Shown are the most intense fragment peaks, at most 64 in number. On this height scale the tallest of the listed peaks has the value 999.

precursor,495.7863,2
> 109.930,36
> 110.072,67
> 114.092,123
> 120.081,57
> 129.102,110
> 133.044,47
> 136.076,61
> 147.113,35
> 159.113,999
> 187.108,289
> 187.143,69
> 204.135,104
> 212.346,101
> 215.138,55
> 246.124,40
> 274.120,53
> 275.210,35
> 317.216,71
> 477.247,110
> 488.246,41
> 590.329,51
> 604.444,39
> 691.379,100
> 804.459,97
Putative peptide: SVLTIC[Carbamidomethyl]LGK (99%)
Chemical formula: C43H79N11O13S
Calculated monoisotopic mass: 989.5580 Da
Error: +0.1 ppm
Bonds covered: 7 of 8
Protein match: dCTP deaminase (dcd, Q0K7L4)
Fragment assignments: 147.113: y1 +K | 204.135: y2 +G | 317.216: y3 +L | 477.247: y4 +C[Carbamidomethyl] | 590.329: y5 +I | 691.379: y6 +T | 804.459: y7 +L | 187.108: b2 +SV | 129.102: y1-H2O | 159.113: a2 | 187.143: internal LT-CO | 215.138: internal LT | 246.124: internal IC[Carbamidomethyl]-CO | 274.120: internal IC[Carbamidomethyl] | 133.044: Imm-C(cam)

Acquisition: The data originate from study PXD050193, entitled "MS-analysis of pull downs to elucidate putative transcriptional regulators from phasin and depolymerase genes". This sample is of Cupriavidus necator H16 origin. Recorded for this sample: strain: Re2058/pCB113 (derived from H16); material: promoter pull-down eluate from crude protein extract; medium: mineral salts medium with canola oil and urea; treatment: promoter DNA pull-down. Enzyme: trypsin. The instrument was Q Exactive HF. The software merged each recognised isotope cluster into one peak at charge 1.